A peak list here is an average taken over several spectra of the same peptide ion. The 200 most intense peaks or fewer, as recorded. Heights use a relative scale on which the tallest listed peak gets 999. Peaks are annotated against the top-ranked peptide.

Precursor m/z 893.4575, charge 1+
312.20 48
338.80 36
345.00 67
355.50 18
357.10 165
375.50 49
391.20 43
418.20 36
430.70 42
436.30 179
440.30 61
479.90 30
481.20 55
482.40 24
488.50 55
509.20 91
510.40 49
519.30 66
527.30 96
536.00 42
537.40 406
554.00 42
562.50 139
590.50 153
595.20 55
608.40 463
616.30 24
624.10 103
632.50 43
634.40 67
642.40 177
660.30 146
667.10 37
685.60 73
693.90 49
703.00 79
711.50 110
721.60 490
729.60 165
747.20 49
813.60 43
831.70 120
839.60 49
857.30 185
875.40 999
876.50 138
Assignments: 436.30 -> y4, 527.30 -> b6-H2O, 537.40 -> y5, 590.50 -> y6-H2O, 608.40 -> y6, 642.40 -> b7-H2O, 660.30 -> b7, 721.60 -> y7, 729.60 -> b8-H2O, 875.40 -> precursor-H2O
Putative IDs:
1. TAIATSDSK - very strong, 99%
Molecular formula: C36H64N10O16 | Monoisotopic mass: 892.4502 Da | Matched intensity: 58% | Protein: Flagellar hook-associated protein 2 (fliD, P24216) | Location: 119-127 | Organism: Escherichia coli | Order not fixed by the main ion series: T1-A2, S6-D7, S8-K9

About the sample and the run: The sample derives from Escherichia coli. Fragmented using CID. MS2 resolution: low (0.5 m/z tolerance).